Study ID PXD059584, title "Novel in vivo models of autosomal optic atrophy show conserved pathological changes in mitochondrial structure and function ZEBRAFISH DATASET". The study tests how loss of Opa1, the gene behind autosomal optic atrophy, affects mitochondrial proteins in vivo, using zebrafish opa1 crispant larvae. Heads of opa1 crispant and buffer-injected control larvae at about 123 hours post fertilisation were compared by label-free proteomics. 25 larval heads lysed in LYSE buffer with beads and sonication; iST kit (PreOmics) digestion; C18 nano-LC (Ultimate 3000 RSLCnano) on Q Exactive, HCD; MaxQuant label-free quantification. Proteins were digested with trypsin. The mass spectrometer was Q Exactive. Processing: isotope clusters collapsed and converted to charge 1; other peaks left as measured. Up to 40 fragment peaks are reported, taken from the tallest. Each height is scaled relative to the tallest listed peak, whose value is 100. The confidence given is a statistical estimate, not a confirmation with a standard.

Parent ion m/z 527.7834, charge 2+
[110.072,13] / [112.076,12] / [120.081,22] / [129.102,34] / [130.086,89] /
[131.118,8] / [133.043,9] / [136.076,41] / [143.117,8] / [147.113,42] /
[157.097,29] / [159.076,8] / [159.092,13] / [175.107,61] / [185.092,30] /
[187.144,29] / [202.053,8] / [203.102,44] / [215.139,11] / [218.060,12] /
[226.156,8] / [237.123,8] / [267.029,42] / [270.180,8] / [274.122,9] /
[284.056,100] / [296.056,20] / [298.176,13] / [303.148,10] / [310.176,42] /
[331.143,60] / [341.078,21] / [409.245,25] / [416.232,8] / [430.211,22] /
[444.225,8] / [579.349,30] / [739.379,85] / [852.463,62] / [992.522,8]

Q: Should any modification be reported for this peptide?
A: Yes, the peptide carries carbamidomethylation on C4.

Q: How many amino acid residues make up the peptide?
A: Peptide length = 9 residues.

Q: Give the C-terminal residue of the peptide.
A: Lysine (K).

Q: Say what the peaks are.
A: 147.113 (y1 +K); 310.176 (y2 +Y); 409.245 (y3 +V); 579.349 (y5 +GI); 739.379 (y6 +C[+57.0215]); 852.463 (y7 +I); 203.102 (b2 +TT); 129.102 (y1-H2O); 130.086 (y1-NH3); 185.092 (b2-H2O); 298.176 (b3-H2O); 175.107 (a2); 187.144 (int TI-CO); 215.139 (int TI); 218.060 (int C[+57.0215]G); 270.180 (int GIV); 274.122 (int IC[+57.0215]); 331.143 (int IC[+57.0215]G); 430.211 (int C[+57.0215]GIV); 444.225 (int IC[+57.0215]GI); 133.043 (imm. C(cam)); 136.076 (imm. Y)

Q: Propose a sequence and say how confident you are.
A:
#1 TTIC[+57.0215]GIVYK, 99%

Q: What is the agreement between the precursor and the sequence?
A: The calculated m/z equals 527.7837; accordingly, the error equals -0.6 ppm.

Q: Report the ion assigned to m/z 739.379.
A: The peak at m/z 739.379 is assigned to y6, which represents the last 6 residues (CGIVYK), charge 1+.